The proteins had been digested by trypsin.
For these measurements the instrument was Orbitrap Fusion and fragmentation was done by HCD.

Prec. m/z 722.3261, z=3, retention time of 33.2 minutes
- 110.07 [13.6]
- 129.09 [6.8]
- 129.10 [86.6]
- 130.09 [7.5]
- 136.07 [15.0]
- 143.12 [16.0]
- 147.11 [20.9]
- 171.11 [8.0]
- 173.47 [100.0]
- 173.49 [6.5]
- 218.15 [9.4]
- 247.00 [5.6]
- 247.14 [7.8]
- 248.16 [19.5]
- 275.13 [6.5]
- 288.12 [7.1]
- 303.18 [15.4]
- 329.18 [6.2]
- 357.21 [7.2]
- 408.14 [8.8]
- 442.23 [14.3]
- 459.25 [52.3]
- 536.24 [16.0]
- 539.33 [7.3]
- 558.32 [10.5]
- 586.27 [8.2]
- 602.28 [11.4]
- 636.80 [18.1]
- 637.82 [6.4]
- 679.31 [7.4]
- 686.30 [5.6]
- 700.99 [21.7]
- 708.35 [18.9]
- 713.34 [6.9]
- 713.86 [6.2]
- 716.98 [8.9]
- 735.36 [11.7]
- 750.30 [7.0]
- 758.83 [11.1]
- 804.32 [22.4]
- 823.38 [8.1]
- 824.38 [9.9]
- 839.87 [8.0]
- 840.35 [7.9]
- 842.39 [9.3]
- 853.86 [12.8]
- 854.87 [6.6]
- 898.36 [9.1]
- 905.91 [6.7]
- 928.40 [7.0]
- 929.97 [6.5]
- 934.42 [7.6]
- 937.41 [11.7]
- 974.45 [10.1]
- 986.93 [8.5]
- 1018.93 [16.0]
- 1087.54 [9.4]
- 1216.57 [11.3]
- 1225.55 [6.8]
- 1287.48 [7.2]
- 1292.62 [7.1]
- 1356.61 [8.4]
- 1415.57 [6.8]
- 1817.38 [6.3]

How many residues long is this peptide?
Its length is 18 residues.

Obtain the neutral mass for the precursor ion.
2163.956 Da, from (m/z − 1.00728) × 3.

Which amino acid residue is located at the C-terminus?
Lysine, K.

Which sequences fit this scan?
{"KYEDIC[Carbamidomethyl]PSTHNM[Oxidation]DVPNTK": 0.99}

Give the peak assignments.
immonium H = 110.07 | y1-H2O = 129.10 | y1-NH3 = 130.09 | immonium Y = 136.07 | y1 = 147.11 | y2 = 248.16 | b2-NH3 = 275.13 | int(YED) = 408.14 | y4-NH3 = 442.23 | y4 = 459.25 | b4 = 536.24 | y5 = 558.32 | prec-CH4SO+++ = 700.99 | y13++ = 758.83 | b13++ = 804.32 | b14++ = 853.86 | y16-H2O++ = 928.40 | y8 = 934.42 | y16++ = 937.41 | y17-CH4SO++ = 986.93 | y17++ = 1018.93 | y12 = 1356.61
Probably co-isolated: AVTGYKDPYTEAK, 2+, precursor 721.86. Ions: b2 = 171.11 | y2 = 218.15 | b4 = 329.18 | y6 = 708.35 | b7 = 735.36 | y7 = 823.38